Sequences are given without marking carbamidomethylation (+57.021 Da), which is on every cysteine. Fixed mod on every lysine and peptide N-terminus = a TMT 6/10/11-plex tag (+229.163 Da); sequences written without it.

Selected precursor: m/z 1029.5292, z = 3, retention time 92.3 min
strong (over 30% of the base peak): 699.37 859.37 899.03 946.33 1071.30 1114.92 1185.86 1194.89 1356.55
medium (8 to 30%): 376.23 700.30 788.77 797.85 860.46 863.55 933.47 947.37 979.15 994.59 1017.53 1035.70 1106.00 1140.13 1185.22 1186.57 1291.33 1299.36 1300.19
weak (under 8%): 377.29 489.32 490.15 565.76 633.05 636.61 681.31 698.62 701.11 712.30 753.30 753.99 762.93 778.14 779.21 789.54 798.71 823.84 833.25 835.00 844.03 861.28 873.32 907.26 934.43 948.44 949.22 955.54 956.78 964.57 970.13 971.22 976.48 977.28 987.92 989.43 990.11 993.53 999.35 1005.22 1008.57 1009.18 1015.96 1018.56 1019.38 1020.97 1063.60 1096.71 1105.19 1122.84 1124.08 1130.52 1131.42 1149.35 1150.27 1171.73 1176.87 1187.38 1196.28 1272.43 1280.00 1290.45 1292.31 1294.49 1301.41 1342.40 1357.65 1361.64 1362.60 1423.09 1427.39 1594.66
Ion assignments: 376.23 is y(1) +K, 489.32 is y(2) +L, 699.37 is y(4) +PL, 859.37 is y(5) +C, 1017.53 is y(7) +AS, 1130.52 is y(8) +L, 1361.64 is y(10) +AC, 1294.49 is b(9), 1594.66 is b(12) +QTA, 797.85 is b(12)²⁺, 863.55 is b(13)²⁺ +M, 899.03 is b(14)²⁺ +A, 979.15 is b(15)²⁺ +C, 1035.70 is b(16)²⁺ +L, 1071.30 is b(17)²⁺ +A, 1114.92 is b(18)²⁺ +S, 1194.89 is b(19)²⁺ +C, 1299.36 is b(21)²⁺ +PL, 1356.55 is b(22)²⁺ +L, 933.47 is b(6)-H2O, 788.77 is b(12)-H2O²⁺, 946.33 is y(6) or y(15)²⁺, 1106.00 is b(18)-NH3²⁺ or b(18)-H2O²⁺, 1185.86 is b(19)-H2O²⁺ or b(19)-NH3²⁺, 377.29 is y(1) M+1, 700.30 is y(4) M+1, 860.46 is y(5) M+1, 1018.56 is y(7) M+1, 1362.60 is y(10) M+1
What it could be:
- HVVQEEEDVQTAMACLASCPLLK | near certain, 99%
PTMs: only the fixed ones; Intensity explained: 69%; Cleavages seen: 11 of 22; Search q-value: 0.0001; Source protein: Vacuolar protein sorting-associated protein 18 homolog (Vps18, Q8R307)

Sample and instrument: Sample species: Mus musculus. Peptides were generated by digestion with trypsin. Fragmented by CID. Fragment masses are of low resolution, good to about 0.5 m/z.